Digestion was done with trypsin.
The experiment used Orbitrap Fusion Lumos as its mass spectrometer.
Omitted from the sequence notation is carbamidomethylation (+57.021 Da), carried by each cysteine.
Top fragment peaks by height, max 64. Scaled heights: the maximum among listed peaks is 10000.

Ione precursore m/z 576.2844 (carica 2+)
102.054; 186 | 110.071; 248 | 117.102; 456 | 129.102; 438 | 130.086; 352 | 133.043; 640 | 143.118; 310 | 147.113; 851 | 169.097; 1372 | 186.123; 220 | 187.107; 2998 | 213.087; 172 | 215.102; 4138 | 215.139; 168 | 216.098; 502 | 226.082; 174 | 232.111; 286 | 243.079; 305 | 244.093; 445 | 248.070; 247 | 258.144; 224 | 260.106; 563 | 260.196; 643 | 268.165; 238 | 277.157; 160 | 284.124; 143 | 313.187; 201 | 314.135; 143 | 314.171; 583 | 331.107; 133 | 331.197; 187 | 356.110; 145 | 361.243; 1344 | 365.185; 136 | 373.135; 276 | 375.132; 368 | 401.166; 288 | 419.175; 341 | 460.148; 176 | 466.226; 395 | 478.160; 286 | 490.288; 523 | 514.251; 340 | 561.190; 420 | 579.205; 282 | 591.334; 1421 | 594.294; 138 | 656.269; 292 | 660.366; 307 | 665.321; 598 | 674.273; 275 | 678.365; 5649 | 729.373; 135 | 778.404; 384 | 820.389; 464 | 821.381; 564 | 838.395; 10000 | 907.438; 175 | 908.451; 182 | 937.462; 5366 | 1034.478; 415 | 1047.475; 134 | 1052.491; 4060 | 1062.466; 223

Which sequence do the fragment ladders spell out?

The neutral mass is 1150.554 Da for the 2+ precursor at m/z 576.2844.

y series, read from the C-terminus, beginning at water plus a proton (19.018):
y1 147.113: +128.095 = K
y2 260.196: +113.083 = L/I
y3 361.243: +101.047 = T
y4 490.288: +129.045 = E
y5 591.334: +101.046 = T
y6 678.365: +87.031 = S
y7 838.395: +160.030 = C(+57.02)
y8 937.462: +99.067 = V
y9 1052.491: +115.029 = D
Intact peptide (MH+) less the final y ion: 99.07 = V

b ladder, read from the N-terminal end, beginning with a proton (1.007):
b2 215.102: +214.095 = possibly D + V
b3 314.171: +99.069 = V

This spectrum was matched to VDVCSTETLK, which has a computed mass of 1150.554 Da. The masses do not tell L from I, so that choice is not read from the ladders.

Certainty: confident
What each peak is:
ion	m/z
E immonium	102.054
y1-H2O	129.102
y1-NH3	130.086
C(cam) immonium	133.043
y1	147.113
a2	187.107
b2	215.102
TL internal	215.139
VC-CO internal	232.111
CS internal	248.070
VC internal	260.106
y2	260.196
b3	314.171
y3	361.243
DVC internal	375.132
STET internal	419.175
CSTE internal	478.160
y4	490.288
y5	591.334
y6	678.365
y7-H2O	820.389
y7	838.395
y8	937.462
y9-H2O	1034.478
y9	1052.491